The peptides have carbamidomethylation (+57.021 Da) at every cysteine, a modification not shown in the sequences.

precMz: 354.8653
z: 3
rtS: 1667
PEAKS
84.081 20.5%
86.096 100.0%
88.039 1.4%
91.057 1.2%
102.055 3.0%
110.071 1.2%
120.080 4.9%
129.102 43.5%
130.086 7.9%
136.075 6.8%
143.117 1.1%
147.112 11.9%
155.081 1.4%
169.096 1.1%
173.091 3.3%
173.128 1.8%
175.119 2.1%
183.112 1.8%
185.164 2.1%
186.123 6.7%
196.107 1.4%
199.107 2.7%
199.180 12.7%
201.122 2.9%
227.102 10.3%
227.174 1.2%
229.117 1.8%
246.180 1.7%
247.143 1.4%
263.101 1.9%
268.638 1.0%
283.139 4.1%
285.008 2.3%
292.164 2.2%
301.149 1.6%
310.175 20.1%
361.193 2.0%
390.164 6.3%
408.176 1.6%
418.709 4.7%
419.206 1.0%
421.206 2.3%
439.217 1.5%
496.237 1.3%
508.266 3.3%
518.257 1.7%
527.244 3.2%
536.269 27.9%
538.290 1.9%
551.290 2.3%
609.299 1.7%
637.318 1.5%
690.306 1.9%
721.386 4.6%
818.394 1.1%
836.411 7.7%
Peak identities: 147.112 = y(1) +K, 310.175 = y(2) +Y, 439.217 = y(3) +E, 536.269 = y(4) +P, 268.638 = y(4)²⁺, 721.386 = y(6) +GK, 361.193 = y(6)²⁺, 836.411 = y(7) +D, 418.709 = y(7)²⁺, 227.174 = b(2) +II, 129.102 = y(1)-H2O, 130.086 = y(1)-NH3, 292.164 = y(2)-H2O, 421.206 = y(3)-H2O, 518.257 = y(4)-H2O, 818.394 = y(7)-H2O, 199.180 = a(2), 186.123 = internal GK, 199.107 = internal PE-CO, 201.122 = internal ID-CO, 227.102 = internal PE, 229.117 = internal ID, 301.149 = internal DGK, 390.164 = internal PEY, 84.081 = K-NH3 immonium, 86.096 = L/I immonium, 88.039 = D immonium, 102.055 = E immonium, 136.075 = Y immonium
Peptide: IIDGKPEYK (prob. 99%)
Modified residues: none
Molecular formula: C49H79N11O15
Calculated mass: 1061.5757 Da
Error: -1.5 ppm
Bonds covered: 6 of 8
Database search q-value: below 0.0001
Observed mass: 1061.574 Da
Order not shown by the fragments: G4-K5

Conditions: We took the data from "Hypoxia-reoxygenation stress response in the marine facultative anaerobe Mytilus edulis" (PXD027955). Origin (species): Mytilus edulis. Sample conditions: material: digestive gland mitochondria; extract: phosphoprotein enrichment; treatment: normoxic control. Digest: trypsin. MS/MS acquired on Q Exactive.